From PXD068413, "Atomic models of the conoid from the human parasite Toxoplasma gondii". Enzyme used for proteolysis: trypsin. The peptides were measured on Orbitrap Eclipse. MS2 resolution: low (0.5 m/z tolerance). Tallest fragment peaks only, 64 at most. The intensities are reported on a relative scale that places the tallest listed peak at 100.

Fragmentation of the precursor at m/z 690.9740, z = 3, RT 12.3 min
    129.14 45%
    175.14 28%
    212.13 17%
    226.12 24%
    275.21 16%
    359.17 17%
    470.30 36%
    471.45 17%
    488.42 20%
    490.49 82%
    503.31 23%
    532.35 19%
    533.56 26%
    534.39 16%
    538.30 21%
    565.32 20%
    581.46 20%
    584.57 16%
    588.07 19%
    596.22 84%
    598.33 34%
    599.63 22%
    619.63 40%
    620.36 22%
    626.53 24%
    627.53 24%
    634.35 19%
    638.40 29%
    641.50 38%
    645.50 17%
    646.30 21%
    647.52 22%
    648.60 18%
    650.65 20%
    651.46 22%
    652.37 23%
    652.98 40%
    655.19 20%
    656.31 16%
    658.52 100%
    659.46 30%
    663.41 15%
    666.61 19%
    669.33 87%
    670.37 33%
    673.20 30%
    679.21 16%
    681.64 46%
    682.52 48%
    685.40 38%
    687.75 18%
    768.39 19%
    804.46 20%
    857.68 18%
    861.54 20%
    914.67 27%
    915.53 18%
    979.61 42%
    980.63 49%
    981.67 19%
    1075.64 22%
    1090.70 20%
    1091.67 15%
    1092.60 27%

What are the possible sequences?
DKDGSDDANSSPNVAQHSAR [0.99]

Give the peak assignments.
175.14 = y1; 226.12 = b2-H2O; 359.17 = b3; 470.30 = y4; 490.49 = y9++; 503.31 = b5 or b10++; 598.33 = y5; 634.35 = y12++; 652.37 = b13++ or y6-NH3; 669.33 = y6; 670.37 = y6 iso1; 685.40 = precursor-H2O+++; 768.39 = y7; 804.46 = b8; 914.67 = y18++; 979.61 = y9

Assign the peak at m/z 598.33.
The annotation at m/z 598.33 is y5, which stands for the last 5 residues (QHSAR), charge 1+.

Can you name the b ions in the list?
b3 and b8.

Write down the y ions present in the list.
y1, y4, y5, y6, y7, y9, y12 and y18.